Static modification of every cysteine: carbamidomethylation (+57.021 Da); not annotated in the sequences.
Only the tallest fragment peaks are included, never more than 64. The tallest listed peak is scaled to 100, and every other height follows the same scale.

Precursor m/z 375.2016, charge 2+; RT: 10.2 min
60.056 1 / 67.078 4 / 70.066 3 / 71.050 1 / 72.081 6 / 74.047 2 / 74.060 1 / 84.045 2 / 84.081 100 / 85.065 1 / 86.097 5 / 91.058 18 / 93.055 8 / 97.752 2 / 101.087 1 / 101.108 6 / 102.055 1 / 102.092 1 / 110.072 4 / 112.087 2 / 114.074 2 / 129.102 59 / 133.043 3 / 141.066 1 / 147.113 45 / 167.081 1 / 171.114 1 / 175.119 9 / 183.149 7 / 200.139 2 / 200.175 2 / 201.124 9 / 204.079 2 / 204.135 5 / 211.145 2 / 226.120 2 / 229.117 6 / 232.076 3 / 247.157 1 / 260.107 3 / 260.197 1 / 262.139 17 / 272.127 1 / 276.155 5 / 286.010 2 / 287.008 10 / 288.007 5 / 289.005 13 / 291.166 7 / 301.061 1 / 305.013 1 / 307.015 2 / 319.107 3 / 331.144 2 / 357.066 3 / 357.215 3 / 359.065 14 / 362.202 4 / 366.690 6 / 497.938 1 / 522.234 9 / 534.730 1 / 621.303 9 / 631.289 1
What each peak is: 147.113: y1, 204.135: y2, 291.166: y3, 362.202: y4, 522.234: y5, 621.303: y6, 129.102: y1-H2O, 211.145: b2-NH3, 101.108: a1, 200.175: a2, 366.690: parent-NH3++, 319.107: internal-CAS, 331.144: internal-VCA, 72.081: Imm-V, 84.081: Imm-K-NH3, 133.043: Imm-C(cam)
Peptide call: KVCASGK
Reliability: probable
PTMs: only the fixed ones | Elemental formula: C30H56N10O10S | Calculated monoisotopic mass: 748.3902 Da | Share of listed intensity explained: 59% | Bond coverage: 6 of 6 | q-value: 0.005 | Species: Canis lupus

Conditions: Material from Canis lupus familiaris was analysed. Sample details: strain: adipose-derived mesenchymal stem cells; material: secretome (conditioned culture medium); health: healthy donor; medium: serum-free DMEM low glucose, 48 h; extract: TCA/deoxycholate protein precipitation, trypsin digest. For digestion, trypsin was used. The peptides were measured on Q Exactive Plus.